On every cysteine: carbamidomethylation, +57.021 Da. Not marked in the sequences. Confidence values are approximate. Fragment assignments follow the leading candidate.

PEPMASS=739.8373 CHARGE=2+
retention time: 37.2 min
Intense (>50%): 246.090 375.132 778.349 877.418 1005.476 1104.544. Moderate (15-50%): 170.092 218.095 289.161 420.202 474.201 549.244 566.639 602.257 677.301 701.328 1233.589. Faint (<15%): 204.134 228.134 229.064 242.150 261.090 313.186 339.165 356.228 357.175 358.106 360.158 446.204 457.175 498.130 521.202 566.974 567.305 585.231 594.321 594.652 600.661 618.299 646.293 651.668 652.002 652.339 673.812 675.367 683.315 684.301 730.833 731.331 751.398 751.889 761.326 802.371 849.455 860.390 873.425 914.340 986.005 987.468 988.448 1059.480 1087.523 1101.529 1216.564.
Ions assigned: y2 +RN at 289.161 | y3 +M at 420.202 | y4 +E at 549.244 | y5 +Q at 677.301 | y6 +T at 778.349 | y7 +V at 877.418 | y8 +Q at 1005.476 | y9 +V at 1104.544 | y10 +E at 1233.589 | b2 +NM at 246.090 | b3 +E at 375.132 | b4 +V at 474.201 | b5 +Q at 602.257 | b6 +V at 701.328 | b7 +T at 802.371 | b9 +QE at 1059.480 | b11²⁺ +MR at 673.812 | y6-NH3 at 761.326 | y7-NH3 at 860.390 | y8-H2O at 987.468 | y8-NH3 at 988.448 | y9-NH3 at 1087.523 | y10-NH3 at 1216.564 | b2-NH3 at 229.064 | b3-NH3 at 358.106 | b4-NH3 at 457.175 | b5-NH3 at 585.231 | b6-H2O at 683.315 | b6-NH3 at 684.301 | a2 at 218.095 | a4 at 446.204 | precursor-H2O²⁺ at 730.833 | precursor-NH3²⁺ at 731.331 | int VQ at 228.134 | int ME at 261.090 | int EVQ-H2O at 339.165 | int EVQ at 357.175 | int MEV at 360.158
Leading candidate: NMEVQVTQEMRN [99%]
Modifications: none | Chemical formula: C58H99N19O22S2 | Calculated monoisotopic mass: 1477.6653 Da | Precursor mass error: -3.6 ppm | Intensity explained: 83% | Bonds covered: 10 of 11 | Protein: C-Jun-amino-terminal kinase-interacting protein 3 (MAPK8IP3, Q9UPT6) | Taxon: Homo sapiens | Observed mass: 1477.660 Da | Residues whose order the peaks leave open: N1-M2

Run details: Species of origin: Homo sapiens. For these spectra the fragmentation method was HCD.